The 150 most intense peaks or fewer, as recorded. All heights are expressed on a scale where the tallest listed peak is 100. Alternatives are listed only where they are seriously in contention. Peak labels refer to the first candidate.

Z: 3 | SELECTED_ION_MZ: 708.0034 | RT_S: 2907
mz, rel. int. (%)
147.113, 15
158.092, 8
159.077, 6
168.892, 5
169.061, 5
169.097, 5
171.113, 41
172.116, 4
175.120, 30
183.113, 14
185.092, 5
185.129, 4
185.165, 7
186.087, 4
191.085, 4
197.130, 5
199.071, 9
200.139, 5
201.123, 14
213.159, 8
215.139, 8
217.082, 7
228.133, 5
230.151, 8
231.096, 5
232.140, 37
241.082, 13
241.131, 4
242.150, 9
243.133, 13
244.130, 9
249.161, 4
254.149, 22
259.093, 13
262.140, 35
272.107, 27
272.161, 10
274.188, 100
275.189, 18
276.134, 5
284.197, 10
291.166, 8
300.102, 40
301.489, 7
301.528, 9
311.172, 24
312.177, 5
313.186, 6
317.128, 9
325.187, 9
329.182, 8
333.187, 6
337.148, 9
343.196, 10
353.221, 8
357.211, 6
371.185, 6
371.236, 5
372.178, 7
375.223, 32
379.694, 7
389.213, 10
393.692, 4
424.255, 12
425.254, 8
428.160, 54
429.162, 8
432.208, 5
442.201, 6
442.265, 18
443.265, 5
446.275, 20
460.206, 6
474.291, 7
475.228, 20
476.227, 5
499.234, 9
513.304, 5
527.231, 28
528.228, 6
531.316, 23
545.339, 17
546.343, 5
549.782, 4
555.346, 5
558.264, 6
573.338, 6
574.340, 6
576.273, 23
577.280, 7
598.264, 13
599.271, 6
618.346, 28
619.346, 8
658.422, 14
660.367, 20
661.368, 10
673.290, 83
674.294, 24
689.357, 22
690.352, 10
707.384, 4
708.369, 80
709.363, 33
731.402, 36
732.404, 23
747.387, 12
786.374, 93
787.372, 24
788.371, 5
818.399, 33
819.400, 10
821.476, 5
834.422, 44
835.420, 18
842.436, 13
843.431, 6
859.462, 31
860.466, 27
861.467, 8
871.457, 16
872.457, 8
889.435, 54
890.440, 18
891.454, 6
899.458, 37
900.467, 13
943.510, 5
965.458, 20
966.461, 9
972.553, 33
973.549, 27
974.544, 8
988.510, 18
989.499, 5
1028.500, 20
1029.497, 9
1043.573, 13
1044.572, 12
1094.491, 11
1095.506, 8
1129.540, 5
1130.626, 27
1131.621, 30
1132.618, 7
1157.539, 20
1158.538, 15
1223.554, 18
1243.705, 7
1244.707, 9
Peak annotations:
m/z 147.11: y1 +K
m/z 262.14: y2 +D
m/z 375.22: y3 +I
m/z 474.29: y4 +V
m/z 531.32: y5 +G
m/z 618.35: y6 +S
m/z 747.39: y7 +E
m/z 834.42: y8 +S
m/z 965.46: y9 +M
m/z 1094.49: y10 +E
m/z 1223.55: y11 +E
m/z 558.26: b5
m/z 673.29: b6 +D
m/z 337.15: b6²⁺
m/z 786.37: b7 +L
m/z 393.69: b7²⁺
m/z 899.46: b8 +I
m/z 1028.50: b9 +E
m/z 1157.54: b10 +E
m/z 244.13: y2-H2O
m/z 357.21: y3-H2O
m/z 513.30: y5-H2O
m/z 241.13: b2-NH3
m/z 871.46: a8
m/z 372.18: IEE internal
m/z 619.35: y6+i
m/z 674.29: b6+i
m/z 787.37: b7+i
m/z 788.37: b7+2i
m/z 835.42: y8+i
m/z 872.46: a8+i
m/z 900.47: b8+i
m/z 966.46: y9+i
m/z 1029.50: b9+i
m/z 1158.54: b10+i
Hits:
* TREGNDLIEEMSESGVIDK (prob. 99%)
Modifications: none
Calculated mass: 2120.9896 Da
Mass error: -0.6 ppm
Bond coverage: 14 of 18
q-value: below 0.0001
Organism: Streptomyces peucetius
Order not fixed by the main ion series: T1-N5
Likely interfering peptide: AVISALQASAIDVR (2+), giving b2 171.11, y1 175.12, y2 274.19, b3 284.20, y3 389.21, b5 442.27, b6 555.35, y5 573.34, y6 660.37, y7 731.40, y8 859.46, y9 972.55, y12 1243.71

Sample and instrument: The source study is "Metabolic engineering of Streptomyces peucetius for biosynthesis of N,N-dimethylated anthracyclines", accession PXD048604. Biological source: Streptomyces peucetius subsp. caesius. The industrial Streptomyces peucetius strain G001 was engineered with aclarubicin and rhodomycin pathway genes and a dnrS deletion to produce N,N-dimethylated anthracyclines. Label-free quantitative proteomics of the engineered strain MAG304, grown in E1 medium and harvested after 2, 3 or 4 days, was used to check whether the P450 DoxA is abundant enough. Protease used: trypsin. Instrument used: Q Exactive HF. Fragmentation used: HCD.